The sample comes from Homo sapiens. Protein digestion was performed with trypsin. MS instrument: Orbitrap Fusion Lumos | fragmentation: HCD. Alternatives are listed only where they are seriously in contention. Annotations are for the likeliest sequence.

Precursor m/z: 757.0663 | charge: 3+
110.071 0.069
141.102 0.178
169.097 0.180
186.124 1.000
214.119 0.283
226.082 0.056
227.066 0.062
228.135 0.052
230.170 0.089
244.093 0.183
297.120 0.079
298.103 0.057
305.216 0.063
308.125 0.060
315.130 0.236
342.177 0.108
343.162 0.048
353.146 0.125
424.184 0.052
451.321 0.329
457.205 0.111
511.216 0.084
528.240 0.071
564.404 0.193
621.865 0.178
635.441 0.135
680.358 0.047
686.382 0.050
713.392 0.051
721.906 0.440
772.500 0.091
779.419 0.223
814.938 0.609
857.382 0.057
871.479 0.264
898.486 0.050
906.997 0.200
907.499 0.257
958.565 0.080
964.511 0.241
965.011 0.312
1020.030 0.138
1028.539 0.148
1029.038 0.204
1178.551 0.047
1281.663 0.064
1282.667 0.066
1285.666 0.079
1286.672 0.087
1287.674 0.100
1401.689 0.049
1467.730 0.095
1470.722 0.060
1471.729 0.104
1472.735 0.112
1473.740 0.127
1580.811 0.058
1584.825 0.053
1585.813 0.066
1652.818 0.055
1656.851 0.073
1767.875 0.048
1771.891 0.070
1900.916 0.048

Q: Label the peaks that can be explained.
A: 451.32 is y1; 564.40 is y2; 635.44 is y3; 772.50 is y4; 958.57 is y6; 621.87 is y8++; 686.38 is y9++; 721.91 is y10++; 779.42 is y11++; 814.94 is y12++; 871.48 is y13++; 907.00 is y14++; 964.51 is y15++; 1028.54 is y16++; 214.12 is b2; 342.18 is b3; 457.21 is b4; 528.24 is b5; 713.39 is y10-NH3++; 898.49 is y14-NH3++; 1020.03 is y16-NH3++; 511.22 is b5-NH3; 186.12 is a2; 228.14 is internal-VQ; 244.09 is internal-QD; 315.13 is internal-QDA; 343.16 is internal-VQD; 110.07 is Imm-H; 305.22 is whole tag; 907.50 is y14++ isotope; 965.01 is y15++ isotope; 1029.04 is y16++ isotope

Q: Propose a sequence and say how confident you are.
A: NVQDAIADAEQRGEHALK(tmtpro) (0.99)

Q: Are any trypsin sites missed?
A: No cut occurred after R12, so the count is 1.

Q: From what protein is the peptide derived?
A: Keratin, type II cytoskeletal 2 epidermal (KRT2, P35908), residues 419 to 436.

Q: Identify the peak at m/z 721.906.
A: Ion y10++ is the peak at m/z 721.906: the last 10 residues (AEQRGEHALK), charge 2+.